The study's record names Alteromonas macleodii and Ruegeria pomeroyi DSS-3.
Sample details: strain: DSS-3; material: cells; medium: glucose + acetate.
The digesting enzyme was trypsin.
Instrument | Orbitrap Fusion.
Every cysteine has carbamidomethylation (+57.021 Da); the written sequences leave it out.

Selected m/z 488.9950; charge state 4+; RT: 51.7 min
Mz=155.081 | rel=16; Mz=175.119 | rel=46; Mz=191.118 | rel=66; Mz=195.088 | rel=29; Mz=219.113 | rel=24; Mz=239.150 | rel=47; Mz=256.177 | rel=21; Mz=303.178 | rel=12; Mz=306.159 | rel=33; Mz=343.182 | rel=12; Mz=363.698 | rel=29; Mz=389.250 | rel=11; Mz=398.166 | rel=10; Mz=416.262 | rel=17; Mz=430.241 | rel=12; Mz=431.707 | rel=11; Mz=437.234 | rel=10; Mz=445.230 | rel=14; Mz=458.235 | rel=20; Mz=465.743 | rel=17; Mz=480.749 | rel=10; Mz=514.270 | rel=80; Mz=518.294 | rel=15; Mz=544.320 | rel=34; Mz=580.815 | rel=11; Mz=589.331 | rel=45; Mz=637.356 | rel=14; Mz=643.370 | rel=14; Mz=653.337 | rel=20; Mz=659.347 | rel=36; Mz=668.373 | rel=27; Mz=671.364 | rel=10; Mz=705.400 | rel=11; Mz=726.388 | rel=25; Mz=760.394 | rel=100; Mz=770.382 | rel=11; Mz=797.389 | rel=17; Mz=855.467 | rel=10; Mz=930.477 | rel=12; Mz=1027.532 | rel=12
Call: VRPQGDSGEPGFHAETLR (confidence 99%)
Modifications: none; Molecular formula: C83H129N27O28; Theoretical neutral mass: 1951.9500 Da; Precursor error: +0.4 ppm; Intensity explained: 46%; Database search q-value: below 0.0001; Source protein: ABC transporter, transmembrane ATP-binding protein, putative (SPO0574, Q5LVX1); Taxon: Ruegeria pomeroyi; Observed mass: 1951.951 Da
Interpreted peaks:
| m/z | ion |
|---|---|
| 155.081 | internal-PG |
| 175.119 | y1 |
| 239.150 | b2-NH3 |
| 256.177 | b2 |
| 343.182 | y9 3+ |
| 363.698 | y6 2+ |
| 389.250 | y3 |
| 398.166 | internal-PQGD |
| 437.234 | y7 2+ |
| 465.743 | y8 2+ |
| 514.270 | y9 2+ |
| 518.294 | y4 |
| 589.331 | y5 |
| 653.337 | b6 |
| 726.388 | y6 |
| 797.389 | b8 |
| 930.477 | y8 |
| 1027.532 | y9 |
Another precursor seems to contribute: AFTDQIQR (2+), giving b2 219.113, y2 303.178, y3 416.262, y4 544.320, y5 659.347, y6 760.394